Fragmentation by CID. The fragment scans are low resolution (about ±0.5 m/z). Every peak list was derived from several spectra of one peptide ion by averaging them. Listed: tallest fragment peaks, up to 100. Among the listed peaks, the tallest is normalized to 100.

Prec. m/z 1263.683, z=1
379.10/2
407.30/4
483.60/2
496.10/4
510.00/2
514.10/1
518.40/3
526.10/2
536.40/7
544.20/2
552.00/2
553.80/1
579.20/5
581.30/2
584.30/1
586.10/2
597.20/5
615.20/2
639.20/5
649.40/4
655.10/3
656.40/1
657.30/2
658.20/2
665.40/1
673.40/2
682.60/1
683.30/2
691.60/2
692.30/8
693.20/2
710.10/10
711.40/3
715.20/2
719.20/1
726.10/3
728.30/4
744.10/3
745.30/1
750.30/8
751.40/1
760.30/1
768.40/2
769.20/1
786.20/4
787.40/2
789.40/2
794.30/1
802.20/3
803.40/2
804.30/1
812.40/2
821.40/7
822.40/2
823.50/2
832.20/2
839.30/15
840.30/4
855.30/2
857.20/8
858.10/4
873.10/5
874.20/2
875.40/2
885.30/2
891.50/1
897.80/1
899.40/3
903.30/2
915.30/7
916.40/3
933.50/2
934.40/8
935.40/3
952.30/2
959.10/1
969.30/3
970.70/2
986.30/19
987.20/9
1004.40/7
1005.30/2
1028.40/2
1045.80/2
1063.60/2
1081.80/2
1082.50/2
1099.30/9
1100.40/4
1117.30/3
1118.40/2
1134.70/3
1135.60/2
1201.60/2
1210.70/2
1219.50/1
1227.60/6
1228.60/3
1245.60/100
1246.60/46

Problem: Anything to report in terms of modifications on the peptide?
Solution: No modifications to list.

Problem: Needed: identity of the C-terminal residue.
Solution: It is lysine (K).

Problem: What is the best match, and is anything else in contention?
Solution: EAELATLEFLK, 99%

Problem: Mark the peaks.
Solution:
| m/z | ion |
|---|---|
| 1245.60 | p-18 |
| 986.30 | b9-18 |
| 839.30 | b8-18 |
| 710.10 | b7-18 |
| 1099.30 | b10-18 |
| 987.20 | b9-18 iso1 |
| 857.20 | b8 |
| 840.30 | b8-18 iso1 |
| 1100.40 | b10-18 iso1 |
| 858.10 | b8 iso1 |

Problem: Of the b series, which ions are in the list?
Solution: b8.

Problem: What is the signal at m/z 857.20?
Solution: The signal at m/z 857.20 corresponds to b8, namely the first 8 residues (EAELATLE), charge 1+.